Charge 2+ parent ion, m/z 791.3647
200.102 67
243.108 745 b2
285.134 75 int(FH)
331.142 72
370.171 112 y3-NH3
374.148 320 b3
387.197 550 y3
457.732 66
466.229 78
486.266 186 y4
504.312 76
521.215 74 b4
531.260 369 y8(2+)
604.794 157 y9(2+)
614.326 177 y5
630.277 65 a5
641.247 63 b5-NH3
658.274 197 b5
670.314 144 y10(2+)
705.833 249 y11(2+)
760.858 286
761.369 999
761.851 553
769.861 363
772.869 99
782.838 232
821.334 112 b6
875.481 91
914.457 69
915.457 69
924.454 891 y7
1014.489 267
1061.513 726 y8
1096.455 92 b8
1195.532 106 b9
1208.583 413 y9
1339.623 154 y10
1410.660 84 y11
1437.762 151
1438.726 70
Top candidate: [Carbamyl]-QAMFHYFQVPDR
ID confidence: confident
Lower-ranked matches: none found
Modified residues: carbamylation on the N-terminus
Formula: C72H100N20O19S
Measured neutral mass: 1580.715 Da
Order taken from the database: P10-R12

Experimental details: The analysed material came from Homo sapiens. Sample conditions: strain: BT-474; material: cultured breast cancer cells; extract: full proteome, hydrophilic strong anion exchange fractionation; fraction: 13. Proteolysis: trypsin. The method of fragmentation was HCD.